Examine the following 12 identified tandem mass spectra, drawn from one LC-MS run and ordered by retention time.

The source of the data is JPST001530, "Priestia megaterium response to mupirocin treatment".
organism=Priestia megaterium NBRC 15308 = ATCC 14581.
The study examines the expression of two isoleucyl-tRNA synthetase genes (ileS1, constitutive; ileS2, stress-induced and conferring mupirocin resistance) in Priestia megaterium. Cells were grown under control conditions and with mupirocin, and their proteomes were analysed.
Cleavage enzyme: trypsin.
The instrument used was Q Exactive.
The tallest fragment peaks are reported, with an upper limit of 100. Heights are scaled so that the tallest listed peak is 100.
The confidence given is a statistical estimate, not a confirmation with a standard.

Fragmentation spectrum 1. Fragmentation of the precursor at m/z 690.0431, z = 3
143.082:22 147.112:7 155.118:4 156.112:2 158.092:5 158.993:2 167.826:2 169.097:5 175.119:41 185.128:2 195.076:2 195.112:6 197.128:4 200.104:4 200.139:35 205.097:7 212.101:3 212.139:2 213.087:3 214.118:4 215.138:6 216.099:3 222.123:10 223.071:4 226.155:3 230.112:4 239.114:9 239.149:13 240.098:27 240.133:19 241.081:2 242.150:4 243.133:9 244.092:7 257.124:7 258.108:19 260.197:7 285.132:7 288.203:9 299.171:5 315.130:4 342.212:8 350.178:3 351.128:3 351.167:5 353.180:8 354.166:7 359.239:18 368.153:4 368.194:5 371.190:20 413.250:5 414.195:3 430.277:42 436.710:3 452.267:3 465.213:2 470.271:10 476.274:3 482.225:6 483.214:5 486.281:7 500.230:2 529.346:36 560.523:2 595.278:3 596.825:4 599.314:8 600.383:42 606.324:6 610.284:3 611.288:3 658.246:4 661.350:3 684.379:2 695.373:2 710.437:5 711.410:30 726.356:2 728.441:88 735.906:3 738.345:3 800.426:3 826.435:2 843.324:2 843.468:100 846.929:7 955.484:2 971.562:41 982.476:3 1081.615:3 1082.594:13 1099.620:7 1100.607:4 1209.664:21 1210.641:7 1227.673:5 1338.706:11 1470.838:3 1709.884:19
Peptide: AAAKQEIEQQKDQAVAALR
ID confidence: 0.99
Mass error: +0.1 ppm
Labelled peaks: b2 at 143.082; y1-NH3 at 158.092; y1 at 175.119; int AL at 185.128; int QA at 200.104; int AK at 200.139; b3 at 214.118; int EI-CO at 215.138; int DQ-CO at 216.099; int QE-CO at 230.112; int QE-H2O at 240.098; int AVA at 242.150; int EI at 243.133; int DQ at 244.092; int QQ at 257.124; int QE at 258.108; y2 at 288.203; int QAV at 299.171; int DQA at 315.130; b4 at 342.212; int QEI-H2O at 353.180; y3 at 359.239; int QEI at 371.190; y4-NH3 at 413.250; int DQAV at 414.195; y4 at 430.277; b5 at 470.271; y9++ at 486.281; y5 at 529.346; b6 at 599.314; y6 at 600.383; b7-NH3 at 695.373; y7-NH3 at 711.410; b13-NH3++ at 726.356; y7 at 728.441; y8-NH3 at 826.435; y8 at 843.468; b16-NH3++ at 846.929; y9 at 971.562; y10-H2O at 1081.615; y10-NH3 at 1082.594; y10 at 1099.620; y11-H2O at 1209.664; y11 at 1227.673; y12-H2O at 1338.706; b16 at 1709.884

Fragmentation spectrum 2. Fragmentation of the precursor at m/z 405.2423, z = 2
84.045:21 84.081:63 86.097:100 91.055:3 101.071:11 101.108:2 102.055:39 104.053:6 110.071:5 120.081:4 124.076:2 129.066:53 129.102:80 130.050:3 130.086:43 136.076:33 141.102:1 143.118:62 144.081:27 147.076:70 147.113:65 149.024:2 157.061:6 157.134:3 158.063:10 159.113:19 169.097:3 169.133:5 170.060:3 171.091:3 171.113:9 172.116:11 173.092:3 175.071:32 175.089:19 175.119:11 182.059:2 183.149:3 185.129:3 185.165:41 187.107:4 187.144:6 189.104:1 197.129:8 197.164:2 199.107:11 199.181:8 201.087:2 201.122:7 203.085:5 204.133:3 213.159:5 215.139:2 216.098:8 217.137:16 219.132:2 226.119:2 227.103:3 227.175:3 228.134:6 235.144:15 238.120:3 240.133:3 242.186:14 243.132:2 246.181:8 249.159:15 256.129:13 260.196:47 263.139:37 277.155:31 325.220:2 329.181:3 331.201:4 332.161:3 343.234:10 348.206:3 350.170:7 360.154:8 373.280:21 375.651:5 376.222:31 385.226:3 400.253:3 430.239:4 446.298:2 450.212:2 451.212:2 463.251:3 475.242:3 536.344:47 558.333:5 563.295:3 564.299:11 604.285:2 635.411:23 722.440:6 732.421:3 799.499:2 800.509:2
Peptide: SSVYLLK
ID confidence: 0.99
Mass error: +0.7 ppm
Labelled peaks: immonium K-NH3 at 84.081; immonium L/I at 86.097; immonium K at 101.108; y1-H2O at 129.102; y1-NH3 at 130.086; immonium Y at 136.076; a2 at 147.076; y1 at 147.113; b2-H2O at 157.061; b2 at 175.071; y2-H2O at 242.186; b3-H2O at 256.129; y2 at 260.196; int SVY-H2O at 332.161; int SVY at 350.170; y3 at 373.280; int VYL at 376.222; int SVYL at 463.251; y4 at 536.344; y5 at 635.411; y6 at 722.440

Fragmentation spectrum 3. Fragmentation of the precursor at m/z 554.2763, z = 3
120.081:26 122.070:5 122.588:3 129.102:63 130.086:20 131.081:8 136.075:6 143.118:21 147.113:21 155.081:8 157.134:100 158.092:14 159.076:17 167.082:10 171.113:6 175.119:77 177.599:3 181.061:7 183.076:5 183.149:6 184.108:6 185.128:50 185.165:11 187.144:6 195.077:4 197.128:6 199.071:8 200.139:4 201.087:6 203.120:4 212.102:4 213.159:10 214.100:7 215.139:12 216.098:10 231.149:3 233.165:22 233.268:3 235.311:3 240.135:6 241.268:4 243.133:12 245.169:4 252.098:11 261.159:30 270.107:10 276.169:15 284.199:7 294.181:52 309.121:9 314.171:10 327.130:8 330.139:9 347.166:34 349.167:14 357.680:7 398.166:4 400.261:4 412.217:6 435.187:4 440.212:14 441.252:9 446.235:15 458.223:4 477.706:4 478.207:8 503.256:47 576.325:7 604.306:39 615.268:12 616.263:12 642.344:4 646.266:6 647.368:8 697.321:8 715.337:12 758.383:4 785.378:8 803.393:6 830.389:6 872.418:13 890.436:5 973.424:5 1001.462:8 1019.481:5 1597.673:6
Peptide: ALEASGIESAQTGVGDR
ID confidence: 0.99
Mass error: +0.4 ppm
Labelled peaks: int AS-CO at 131.081; int GI-CO at 143.118; a2 at 157.134; y1-NH3 at 158.092; int AS at 159.076; int GI at 171.113; y1 at 175.119; int EA-H2O at 183.076; b2 at 185.128; int EA at 201.087; int LE-CO at 215.139; int ASG at 216.098; int LE at 243.133; b3 at 314.171; y3-NH3 at 330.139; y3 at 347.166; y7-H2O++ at 357.680; y4 at 446.235; y5 at 503.256; y6 at 604.306; b7 at 642.344; y7-NH3 at 715.337; y8 at 803.393; y9-H2O at 872.418; y9 at 890.436; y10-H2O at 1001.462; y10 at 1019.481

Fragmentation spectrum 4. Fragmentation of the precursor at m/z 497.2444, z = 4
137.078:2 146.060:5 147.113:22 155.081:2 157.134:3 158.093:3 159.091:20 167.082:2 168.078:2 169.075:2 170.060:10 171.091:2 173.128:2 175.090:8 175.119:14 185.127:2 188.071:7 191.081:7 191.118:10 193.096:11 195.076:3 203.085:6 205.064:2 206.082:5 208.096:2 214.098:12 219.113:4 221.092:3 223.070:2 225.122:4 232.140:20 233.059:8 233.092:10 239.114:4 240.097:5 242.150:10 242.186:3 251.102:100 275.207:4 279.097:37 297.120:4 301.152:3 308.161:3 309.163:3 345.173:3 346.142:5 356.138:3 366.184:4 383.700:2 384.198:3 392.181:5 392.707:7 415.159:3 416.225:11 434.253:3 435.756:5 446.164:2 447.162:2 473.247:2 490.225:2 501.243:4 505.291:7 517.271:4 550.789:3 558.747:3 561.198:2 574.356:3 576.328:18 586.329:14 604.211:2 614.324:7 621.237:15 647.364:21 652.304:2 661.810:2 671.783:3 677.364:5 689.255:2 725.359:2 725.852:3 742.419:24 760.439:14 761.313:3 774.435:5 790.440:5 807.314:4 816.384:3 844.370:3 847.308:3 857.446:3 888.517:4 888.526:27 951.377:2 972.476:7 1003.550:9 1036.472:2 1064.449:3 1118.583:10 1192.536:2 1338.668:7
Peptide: DYLQQGYDDTRENLKK
ID confidence: 0.99
Mass error: -0.3 ppm
Labelled peaks: y1 at 147.113; a2 at 251.102; y2 at 275.207; b2 at 279.097; b3 at 392.181; y7-H2O++ at 435.756; int TREN at 501.243; y9-H2O++ at 550.789; y12-NH3++ at 725.359; y7 at 888.526; y8 at 1003.550; y9 at 1118.583; y11 at 1338.668

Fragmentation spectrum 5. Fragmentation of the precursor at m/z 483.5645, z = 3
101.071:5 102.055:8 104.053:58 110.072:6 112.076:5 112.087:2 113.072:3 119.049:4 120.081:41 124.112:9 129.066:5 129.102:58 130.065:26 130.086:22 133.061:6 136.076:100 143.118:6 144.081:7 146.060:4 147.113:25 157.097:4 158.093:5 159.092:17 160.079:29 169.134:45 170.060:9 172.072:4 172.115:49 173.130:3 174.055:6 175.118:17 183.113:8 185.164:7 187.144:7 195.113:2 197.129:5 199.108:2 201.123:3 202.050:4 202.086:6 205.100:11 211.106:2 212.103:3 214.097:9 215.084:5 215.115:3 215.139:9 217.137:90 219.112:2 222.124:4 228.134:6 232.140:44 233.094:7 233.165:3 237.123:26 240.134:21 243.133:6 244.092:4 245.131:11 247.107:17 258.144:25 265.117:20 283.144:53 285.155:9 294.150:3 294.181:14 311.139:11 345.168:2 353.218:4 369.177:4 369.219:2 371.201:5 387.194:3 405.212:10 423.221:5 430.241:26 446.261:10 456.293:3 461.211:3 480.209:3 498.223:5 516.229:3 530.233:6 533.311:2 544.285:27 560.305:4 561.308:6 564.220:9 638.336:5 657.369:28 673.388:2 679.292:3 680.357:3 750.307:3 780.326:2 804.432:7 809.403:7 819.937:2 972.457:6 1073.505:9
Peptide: MLMTYEEKEFK
ID confidence: 0.99
Mass error: -0.7 ppm
Labelled peaks: immonium E at 102.055; immonium M at 104.053; immonium F at 120.081; y1-H2O at 129.102; y1-NH3 at 130.086; immonium Y at 136.076; y1 at 147.113; a2 at 217.137; b2 at 245.131; y2 at 294.181; y6++ at 405.212; y3 at 423.221; int EEKE at 516.229; y4-H2O at 533.311; y5 at 680.357; y6 at 809.403; y7 at 972.457; y8 at 1073.505

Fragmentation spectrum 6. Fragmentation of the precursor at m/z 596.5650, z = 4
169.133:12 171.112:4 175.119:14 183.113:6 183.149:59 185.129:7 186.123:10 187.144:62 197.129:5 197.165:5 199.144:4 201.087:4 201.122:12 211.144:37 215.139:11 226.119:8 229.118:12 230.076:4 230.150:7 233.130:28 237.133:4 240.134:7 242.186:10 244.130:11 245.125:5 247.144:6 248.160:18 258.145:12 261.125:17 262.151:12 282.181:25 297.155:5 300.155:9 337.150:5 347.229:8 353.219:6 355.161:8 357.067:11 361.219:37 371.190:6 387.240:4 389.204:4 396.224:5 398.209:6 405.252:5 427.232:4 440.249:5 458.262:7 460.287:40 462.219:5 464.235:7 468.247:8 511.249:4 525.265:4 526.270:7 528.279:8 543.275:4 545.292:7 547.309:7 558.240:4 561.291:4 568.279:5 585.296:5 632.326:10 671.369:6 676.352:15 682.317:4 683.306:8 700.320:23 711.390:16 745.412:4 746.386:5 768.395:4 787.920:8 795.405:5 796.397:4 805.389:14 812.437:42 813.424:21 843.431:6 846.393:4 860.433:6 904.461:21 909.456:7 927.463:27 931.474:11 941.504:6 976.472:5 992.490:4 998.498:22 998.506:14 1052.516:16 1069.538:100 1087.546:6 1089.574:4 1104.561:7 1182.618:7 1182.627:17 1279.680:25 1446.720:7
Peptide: KDNGLGDLKYPLAADTNHVVSR
ID confidence: 0.99
Mass error: +0.7 ppm
Labelled peaks: int GL at 171.112; y1 at 175.119; int PL-CO at 183.149; int LA at 185.129; int VV at 199.144; int DL-CO at 201.122; int PL at 211.144; b2-H2O at 226.119; int DL at 229.118; int DN at 230.076; int YP-CO at 233.130; int HV at 237.133; int LK at 242.186; b2 at 244.130; y2-NH3 at 245.125; int YP at 261.125; y2 at 262.151; int PLA at 282.181; int PLAA at 353.219; y3 at 361.219; int LAAD at 371.190; b8-H2O++ at 398.209; int LKY at 405.252; y12+++ at 427.232; y4 at 460.287; y8++ at 464.235; int PLAAD at 468.247; b5-NH3 at 511.249; y10-H2O++ at 526.270; b5 at 528.279; b6-NH3 at 568.279; b6 at 585.296; b7-H2O at 682.317; b7-NH3 at 683.306; b7 at 700.320; y6 at 711.390; b8-H2O at 795.405; y7 at 812.437; y8-H2O at 909.456; y8 at 927.463; b9 at 941.504; y9 at 998.498; y10-NH3 at 1052.516; y10 at 1069.538; b10-NH3 at 1087.546; b10 at 1104.561; y11 at 1182.627; y12 at 1279.680
Looks chimeric with: TLKDLEGKVEEAEVTK (3+, m/z 596.99): b2 at 215.139; y2 at 248.160; y3 at 347.229; b4 at 458.262; y5 at 547.309; y6 at 676.352; y7 at 805.389; y8 at 904.461; y10 at 1089.574

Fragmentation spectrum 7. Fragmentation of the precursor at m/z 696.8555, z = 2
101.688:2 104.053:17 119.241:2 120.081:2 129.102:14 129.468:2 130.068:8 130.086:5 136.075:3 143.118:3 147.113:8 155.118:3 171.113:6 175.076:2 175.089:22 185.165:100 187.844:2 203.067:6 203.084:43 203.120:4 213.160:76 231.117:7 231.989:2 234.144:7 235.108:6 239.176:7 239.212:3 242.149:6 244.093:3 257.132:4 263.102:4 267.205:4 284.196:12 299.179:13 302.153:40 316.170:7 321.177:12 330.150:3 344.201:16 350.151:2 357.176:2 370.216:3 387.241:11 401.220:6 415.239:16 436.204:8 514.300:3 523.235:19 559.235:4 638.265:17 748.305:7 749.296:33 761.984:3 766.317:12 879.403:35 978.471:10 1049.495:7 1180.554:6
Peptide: LVMAVIQDSDSSK
ID confidence: 0.99
Mass error: -0.1 ppm
Labelled peaks: immonium M at 104.053; y1-H2O at 129.102; y1-NH3 at 130.086; int AV-CO at 143.118; y1 at 147.113; int AV at 171.113; int MA-CO at 175.089; a2 at 185.165; int DS at 203.067; int MA at 203.084; int VM-CO at 203.120; b2 at 213.160; int VM at 231.117; y2 at 234.144; int IQ at 242.149; int QD at 244.093; int AVI at 284.196; int VMA at 302.153; y3 at 321.177; b3 at 344.201; int IQD at 357.176; a4 at 387.241; int VMAV at 401.220; b4 at 415.239; y4 at 436.204; b5 at 514.300; y5 at 523.235; y6 at 638.265; y7-H2O at 748.305; y7-NH3 at 749.296; y7 at 766.317; y8 at 879.403; y9 at 978.471; y10 at 1049.495; y11 at 1180.554

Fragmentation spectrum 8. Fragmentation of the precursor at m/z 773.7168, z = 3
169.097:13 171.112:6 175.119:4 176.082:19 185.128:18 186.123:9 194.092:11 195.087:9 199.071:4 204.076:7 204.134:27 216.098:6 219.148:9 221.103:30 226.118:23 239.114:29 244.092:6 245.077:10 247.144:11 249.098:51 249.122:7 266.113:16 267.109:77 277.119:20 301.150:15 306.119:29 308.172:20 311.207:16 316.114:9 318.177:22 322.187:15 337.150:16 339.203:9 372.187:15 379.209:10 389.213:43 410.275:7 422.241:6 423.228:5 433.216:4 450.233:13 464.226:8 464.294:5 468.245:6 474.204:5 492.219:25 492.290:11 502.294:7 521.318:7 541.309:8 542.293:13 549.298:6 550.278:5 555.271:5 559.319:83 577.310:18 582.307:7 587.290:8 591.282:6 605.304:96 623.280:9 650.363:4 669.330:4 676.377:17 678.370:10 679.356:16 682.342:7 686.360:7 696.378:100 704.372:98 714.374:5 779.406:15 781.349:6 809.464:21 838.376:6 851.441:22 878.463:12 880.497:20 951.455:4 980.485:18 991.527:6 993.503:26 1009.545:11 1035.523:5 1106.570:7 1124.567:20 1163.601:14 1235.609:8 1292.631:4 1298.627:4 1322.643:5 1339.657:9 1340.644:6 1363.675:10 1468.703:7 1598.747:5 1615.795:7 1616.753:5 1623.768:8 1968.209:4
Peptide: HEGPAIVFESQDEALHGIANGK
ID confidence: 0.99
Mass error: -0.2 ppm
Labelled peaks: int PA at 169.097; int GI at 171.112; y2-H2O at 186.123; int HG at 195.087; y2 at 204.134; int SQ at 216.098; int VF-CO at 219.148; int GPA at 226.118; a2 at 239.114; int QD at 244.092; int DE at 245.077; int VF at 247.144; b2-H2O at 249.098; int FE-CO at 249.122; b2 at 267.109; int FE at 277.119; y3-NH3 at 301.150; b3-H2O at 306.119; int LHG at 308.172; int DEA at 316.114; y3 at 318.177; int ALH at 322.187; int GPAI at 339.203; y4-NH3 at 372.187; int ALHG at 379.209; y4 at 389.213; a5 at 464.226; b5 at 492.219; y5 at 502.294; y6-NH3 at 542.293; y6 at 559.319; a6 at 577.310; b6-H2O at 587.290; b6 at 605.304; a7 at 676.377; y7-NH3 at 679.356; b7-H2O at 686.360; y7 at 696.378; b7 at 704.372; y8 at 809.464; b8 at 851.441; y9 at 880.497; b9 at 980.485; y10-H2O at 991.527; y10 at 1009.545; y11 at 1124.567; y12-NH3 at 1235.609; y13-NH3 at 1322.643; y13 at 1339.657; y14 at 1468.703; y15-NH3 at 1598.747; b15 at 1623.768
Looks chimeric with: IAAEGLDVEEAFRK (2+, m/z 774.41): b2 at 185.128; y4 at 521.318; y5 at 650.363; y6 at 779.406; y8 at 993.503; y10 at 1163.601; y12 at 1363.675

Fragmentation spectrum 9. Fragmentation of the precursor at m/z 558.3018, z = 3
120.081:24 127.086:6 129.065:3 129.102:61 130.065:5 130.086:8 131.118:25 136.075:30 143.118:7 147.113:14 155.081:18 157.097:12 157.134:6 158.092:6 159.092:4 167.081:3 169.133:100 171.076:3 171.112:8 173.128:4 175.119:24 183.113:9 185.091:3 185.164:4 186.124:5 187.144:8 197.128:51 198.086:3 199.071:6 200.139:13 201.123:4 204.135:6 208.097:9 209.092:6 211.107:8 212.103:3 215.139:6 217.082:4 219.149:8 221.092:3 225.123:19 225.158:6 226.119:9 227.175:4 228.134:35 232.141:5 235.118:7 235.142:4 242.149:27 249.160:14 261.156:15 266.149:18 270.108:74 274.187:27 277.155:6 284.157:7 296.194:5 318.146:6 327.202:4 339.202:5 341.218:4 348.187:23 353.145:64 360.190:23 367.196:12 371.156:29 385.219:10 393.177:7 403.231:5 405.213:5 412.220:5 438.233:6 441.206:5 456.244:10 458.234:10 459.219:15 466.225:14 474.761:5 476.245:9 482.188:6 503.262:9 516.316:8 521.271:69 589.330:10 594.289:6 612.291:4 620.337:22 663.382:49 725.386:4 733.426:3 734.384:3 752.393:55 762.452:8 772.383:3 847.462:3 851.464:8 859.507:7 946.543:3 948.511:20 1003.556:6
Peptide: LQPGDTIPVYLQSNK
ID confidence: 0.99
Mass error: +0.2 ppm
Labelled peaks: y1-H2O at 129.102; y1-NH3 at 130.086; immonium Y at 136.075; y1 at 147.113; b2-NH3 at 225.123; b2 at 242.149; y2 at 261.156; int PGD at 270.108; b3 at 339.202; y3 at 348.187; int PVY at 360.190; int PGDT at 371.156; int YLQ at 405.213; y4-H2O at 458.234; y4-NH3 at 459.219; y8++ at 474.761; y4 at 476.245; y5 at 589.330; b6-H2O at 594.289; b6 at 612.291; b7 at 725.386; y6-H2O at 734.384; y6 at 752.393; y7 at 851.464; y8 at 948.511
Looks chimeric with: LGSPVFIEVR (2+, m/z 558.82): b2 at 171.112; y1 at 175.119; y2 at 274.187; y3 at 403.231; y4 at 516.316; y5 at 663.382; y6 at 762.452; y7 at 859.507; y9 at 1003.556

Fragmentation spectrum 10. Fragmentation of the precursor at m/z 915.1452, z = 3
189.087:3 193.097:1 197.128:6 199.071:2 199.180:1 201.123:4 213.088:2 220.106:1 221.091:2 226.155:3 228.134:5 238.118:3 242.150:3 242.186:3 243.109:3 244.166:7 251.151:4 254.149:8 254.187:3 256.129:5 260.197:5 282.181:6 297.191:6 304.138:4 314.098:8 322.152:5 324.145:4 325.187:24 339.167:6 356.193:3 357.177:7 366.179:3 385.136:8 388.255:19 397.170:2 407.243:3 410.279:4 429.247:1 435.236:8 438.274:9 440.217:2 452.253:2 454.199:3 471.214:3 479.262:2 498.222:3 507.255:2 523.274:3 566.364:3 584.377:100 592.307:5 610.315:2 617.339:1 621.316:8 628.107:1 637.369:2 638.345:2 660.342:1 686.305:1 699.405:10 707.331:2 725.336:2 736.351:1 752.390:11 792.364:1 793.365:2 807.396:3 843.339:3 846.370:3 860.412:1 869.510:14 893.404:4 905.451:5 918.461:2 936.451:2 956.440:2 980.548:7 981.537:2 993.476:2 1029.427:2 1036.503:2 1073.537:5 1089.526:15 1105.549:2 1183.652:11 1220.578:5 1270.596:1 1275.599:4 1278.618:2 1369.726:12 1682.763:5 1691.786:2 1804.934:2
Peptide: TSPAIGANLDPSHLWWQGIDPVGAIK
ID confidence: 0.90
Mass error: +0.3 ppm
Labelled peaks: b2 at 189.087; int PV at 197.128; int DP at 213.088; int NL at 228.134; int SPA-H2O at 238.118; int AIG at 242.150; y2-H2O at 242.186; int GAN at 243.109; y5++ at 244.166; int HL at 251.151; int PVG at 254.149; int SPA at 256.129; y2 at 260.197; int PAI at 282.181; int PSH-H2O at 304.138; int PSH at 322.152; int PVGA at 325.187; b4-H2O at 339.167; int IGAN at 356.193; b4 at 357.177; y4 at 388.255; int PSHL at 435.236; int PVGAI at 438.274; int NLDP at 440.217; b5-H2O at 452.253; y6 at 584.377; int PSHLW at 621.316; y7 at 699.405; int PSHLWW at 807.396; y9 at 869.510; y10-NH3 at 980.548; y11 at 1183.652; y12 at 1369.726

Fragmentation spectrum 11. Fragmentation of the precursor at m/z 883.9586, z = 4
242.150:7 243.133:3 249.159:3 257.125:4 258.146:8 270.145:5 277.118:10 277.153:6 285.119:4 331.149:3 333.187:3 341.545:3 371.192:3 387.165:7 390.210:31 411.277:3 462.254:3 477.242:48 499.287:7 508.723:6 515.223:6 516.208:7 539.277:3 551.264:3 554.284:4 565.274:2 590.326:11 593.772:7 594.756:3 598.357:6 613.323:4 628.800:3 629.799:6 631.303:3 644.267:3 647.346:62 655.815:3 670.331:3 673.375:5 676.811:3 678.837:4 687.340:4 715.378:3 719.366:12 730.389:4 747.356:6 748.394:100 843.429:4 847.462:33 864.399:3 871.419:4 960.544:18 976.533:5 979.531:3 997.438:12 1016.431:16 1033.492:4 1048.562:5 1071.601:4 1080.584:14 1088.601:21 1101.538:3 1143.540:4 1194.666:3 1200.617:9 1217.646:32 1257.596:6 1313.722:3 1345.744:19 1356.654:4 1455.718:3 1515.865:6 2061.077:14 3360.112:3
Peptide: QQFEENKEIGAVVSSLEEGLKEQLVTGISGSAR
ID confidence: 0.90
Mass error: -0.1 ppm
Labelled peaks: int QL at 242.150; int EI at 243.133; b2 at 257.125; int KE at 258.146; int FE at 277.118; y3 at 333.187; int EQL at 371.192; b3-NH3 at 387.165; y4 at 390.210; y5 at 477.242; int LKEQ at 499.287; b8-NH3++ at 508.723; b4-H2O at 515.223; b4-NH3 at 516.208; y6 at 590.326; b10-NH3++ at 593.772; b11-H2O++ at 628.800; b5-H2O at 644.267; y7 at 647.346; y13++ at 673.375; b12++ at 687.340; y8-H2O at 730.389; y8 at 748.394; y9 at 847.462; y10 at 960.544; b8-NH3 at 1016.431; y21++ at 1080.584; y11 at 1088.601; y12-NH3 at 1200.617; y12 at 1217.646; y13 at 1345.744; b12-NH3 at 1356.654; b13-NH3 at 1455.718; y15 at 1515.865; y20 at 2061.077

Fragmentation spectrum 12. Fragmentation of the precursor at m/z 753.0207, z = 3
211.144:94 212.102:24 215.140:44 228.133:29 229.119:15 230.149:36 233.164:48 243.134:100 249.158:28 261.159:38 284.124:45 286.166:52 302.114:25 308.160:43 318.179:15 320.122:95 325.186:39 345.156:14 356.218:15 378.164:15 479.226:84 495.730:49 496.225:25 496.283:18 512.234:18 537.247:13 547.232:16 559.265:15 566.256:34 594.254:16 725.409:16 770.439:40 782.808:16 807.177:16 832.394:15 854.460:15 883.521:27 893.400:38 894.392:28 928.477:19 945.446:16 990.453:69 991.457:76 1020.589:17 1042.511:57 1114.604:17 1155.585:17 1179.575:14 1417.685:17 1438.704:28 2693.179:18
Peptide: GFDVYLLDWGTPGLEDSNMK
ID confidence: 0.90
Mass error: -0.3 ppm
Labelled peaks: b3-H2O at 302.114; b3 at 320.122; int WGT at 345.156; int DVY at 378.164; y4 at 479.226; y9++ at 495.730; int PGLED at 512.234; y10-H2O++ at 537.247; y11-NH3++ at 566.256; y5 at 594.254; y8 at 893.400; y9 at 990.453; y9 isotope at 991.457